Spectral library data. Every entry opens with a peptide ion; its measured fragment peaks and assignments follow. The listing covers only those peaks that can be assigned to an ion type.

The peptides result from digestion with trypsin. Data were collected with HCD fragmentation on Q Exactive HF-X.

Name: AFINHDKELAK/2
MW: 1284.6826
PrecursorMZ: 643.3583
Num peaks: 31
110.073 155 imm(H)
120.083 211 imm(F)
129.104 999 y1-H2O
130.089 174 y1-NH3
147.115 397 y1
191.121 335 a2
200.143 65 y2-H2O
218.153 309 y2
219.116 399 b2
258.147 51 internal-KE
331.239 121 y3
332.199 54 b3
420.739 73 y7 2+
460.280 46 y4
469.247 96 y8-NH3 2+
477.761 210 y8 2+
525.796 94 y9-NH3 2+
534.304 280 y9 2+
583.305 46 b5
588.381 107 y5
607.841 105 y10 2+
634.846 273 parent-NH3 2+
698.333 91 b6
703.408 145 y6
826.426 49 b7
840.470 156 y7
937.480 116 y8-NH3
938.457 46 b8-NH3
954.513 259 y8
1067.607 113 y9
1139.593 149 b10
Assignment confidence: secure